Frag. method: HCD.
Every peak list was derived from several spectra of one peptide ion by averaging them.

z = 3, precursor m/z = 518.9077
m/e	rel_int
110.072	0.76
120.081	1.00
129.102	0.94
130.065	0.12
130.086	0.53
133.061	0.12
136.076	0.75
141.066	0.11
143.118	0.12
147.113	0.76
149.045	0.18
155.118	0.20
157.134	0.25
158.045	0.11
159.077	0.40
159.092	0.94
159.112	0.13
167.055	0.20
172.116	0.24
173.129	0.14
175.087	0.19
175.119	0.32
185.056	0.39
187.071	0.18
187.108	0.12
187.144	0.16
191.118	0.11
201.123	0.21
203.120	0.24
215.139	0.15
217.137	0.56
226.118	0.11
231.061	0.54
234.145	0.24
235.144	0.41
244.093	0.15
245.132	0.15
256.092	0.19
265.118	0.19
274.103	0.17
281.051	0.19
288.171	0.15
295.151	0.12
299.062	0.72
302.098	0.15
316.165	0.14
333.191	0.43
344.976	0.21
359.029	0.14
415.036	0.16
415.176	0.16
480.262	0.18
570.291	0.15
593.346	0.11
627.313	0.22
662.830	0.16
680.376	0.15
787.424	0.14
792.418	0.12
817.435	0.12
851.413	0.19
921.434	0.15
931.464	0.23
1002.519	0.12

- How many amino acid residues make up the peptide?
  It has 14 residues.

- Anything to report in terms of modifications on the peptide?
  Yes. Reportable: deamidation on N1 and deamidation on N2.

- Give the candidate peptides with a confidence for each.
  N[Deamidated]N[Deamidated]AGGHANHSLFWK
Match confidence: 0.99

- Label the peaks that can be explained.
  147.113	y1
333.191	y2
480.262	y3
593.346	y4
680.376	y5
817.435	y6
1002.519	y8
570.291	y9^2+
627.313	y11^2+
662.830	y12^2+
231.061	b2
302.098	b3
129.102	y1-18
130.086	y1-17
316.165	y2-17
274.103	a3
244.093	int N[Deamidated]AG
110.072	imm(H)
120.081	imm(F)
159.092	imm(W)

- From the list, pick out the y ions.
  y1, y2, y3, y4, y5, y6, y8, y9, y11 and y12.

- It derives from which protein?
  Superoxide dismutase [Mn] (sodA, P00448), residues 74 to 87.

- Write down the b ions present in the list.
  b2 and b3.